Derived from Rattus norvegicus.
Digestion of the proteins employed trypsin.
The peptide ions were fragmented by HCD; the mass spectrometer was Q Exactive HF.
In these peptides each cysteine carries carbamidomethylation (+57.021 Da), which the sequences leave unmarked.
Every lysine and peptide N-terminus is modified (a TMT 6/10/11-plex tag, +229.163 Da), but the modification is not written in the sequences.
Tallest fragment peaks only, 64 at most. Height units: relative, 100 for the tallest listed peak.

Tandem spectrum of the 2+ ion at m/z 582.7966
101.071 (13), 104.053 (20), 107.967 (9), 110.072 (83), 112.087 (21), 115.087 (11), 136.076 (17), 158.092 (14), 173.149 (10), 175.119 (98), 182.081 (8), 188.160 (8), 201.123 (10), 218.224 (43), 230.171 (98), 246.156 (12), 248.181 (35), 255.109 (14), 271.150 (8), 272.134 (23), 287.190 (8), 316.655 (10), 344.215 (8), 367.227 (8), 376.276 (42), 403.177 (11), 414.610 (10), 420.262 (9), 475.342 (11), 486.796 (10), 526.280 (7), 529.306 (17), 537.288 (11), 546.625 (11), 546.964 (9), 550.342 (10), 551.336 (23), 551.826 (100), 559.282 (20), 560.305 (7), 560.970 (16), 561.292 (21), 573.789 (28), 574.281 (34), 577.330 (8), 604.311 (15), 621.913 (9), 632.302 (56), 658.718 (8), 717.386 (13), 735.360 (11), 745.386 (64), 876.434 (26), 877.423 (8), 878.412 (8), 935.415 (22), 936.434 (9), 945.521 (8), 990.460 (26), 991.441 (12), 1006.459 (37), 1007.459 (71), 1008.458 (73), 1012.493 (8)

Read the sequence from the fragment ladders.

The precursor, m/z 582.7966 with charge state 2+, has neutral mass 1163.579 Da.

b series, N-terminal end first, starting from the mass of a proton (1.007):
b1 287.190: +286.183 = G with the terminal +229.16
b2 344.215: +57.025 = G
b(n) 632.302: +288.087 = a gap that fits C(+57.02) + Q (order open)
b(n) 745.386: +113.084 = L/I
b(n) 876.434: +131.048 = M
b(n) 990.460: +114.026 = N
From the last b ion to the whole peptide (MH+ - H2O): 156.12 = R

That gives GG<gap 288.087>LMNR; these steps do not settle the rest. L stands for leucine or isoleucine, which have the same mass.

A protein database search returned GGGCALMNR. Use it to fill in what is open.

GC(cam)A weighs 288.089, for the gap of 288.087.
The whole peptide comes to 1163.574 Da, against 1163.579 measured.

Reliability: almost certain, 98%
Fragment ions:
175.12	y1
878.41	y8
287.19	b1
344.22	b2
632.30	b5
745.39	b6
876.43	b7
990.46	b8
158.09	y1-NH3
271.15	y2-H2O
272.13	y2-NH3
403.18	y3-NH3
604.31	a5
573.79	precursor-H2O++
574.28	precursor-NH3++
104.05	imm. M
112.09	imm. R-NH3
230.17	whole tag